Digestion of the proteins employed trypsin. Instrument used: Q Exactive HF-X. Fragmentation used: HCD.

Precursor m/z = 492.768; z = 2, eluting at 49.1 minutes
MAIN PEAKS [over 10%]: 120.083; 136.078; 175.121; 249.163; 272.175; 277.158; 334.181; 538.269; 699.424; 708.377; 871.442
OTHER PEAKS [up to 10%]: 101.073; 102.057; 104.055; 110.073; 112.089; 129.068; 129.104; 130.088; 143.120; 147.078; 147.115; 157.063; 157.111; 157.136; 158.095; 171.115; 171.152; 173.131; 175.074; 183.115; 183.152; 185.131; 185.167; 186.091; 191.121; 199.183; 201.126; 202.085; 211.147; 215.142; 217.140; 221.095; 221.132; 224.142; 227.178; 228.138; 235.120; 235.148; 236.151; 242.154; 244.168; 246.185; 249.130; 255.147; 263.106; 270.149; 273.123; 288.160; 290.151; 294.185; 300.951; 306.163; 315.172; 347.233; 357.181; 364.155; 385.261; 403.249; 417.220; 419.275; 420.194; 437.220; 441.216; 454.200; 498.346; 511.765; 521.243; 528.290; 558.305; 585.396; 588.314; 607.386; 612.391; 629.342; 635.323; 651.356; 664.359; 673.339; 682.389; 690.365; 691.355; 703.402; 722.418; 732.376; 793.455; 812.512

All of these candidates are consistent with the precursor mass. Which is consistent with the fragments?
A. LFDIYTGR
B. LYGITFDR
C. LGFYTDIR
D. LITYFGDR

(B)

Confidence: 0.99
Assignments: R-NH3 immonium = 112.089; F immonium = 120.083; Y immonium = 136.078; internal GI-CO = 143.120; y1-H2O = 157.111; y1-NH3 = 158.095; internal GI = 171.115; y1 = 175.121; internal IT = 215.142; internal YG = 221.095; a2 = 249.163; internal FD = 263.106; y2-NH3 = 273.123; b2 = 277.158; y2 = 290.151; b3 = 334.181; internal TFD = 364.155; y3-NH3 = 420.194; y3 = 437.220; y4-NH3 = 521.243; y4 = 538.269; y5 = 651.356; y6-H2O = 690.365; y6-NH3 = 691.355; y6 = 708.377; y7 = 871.442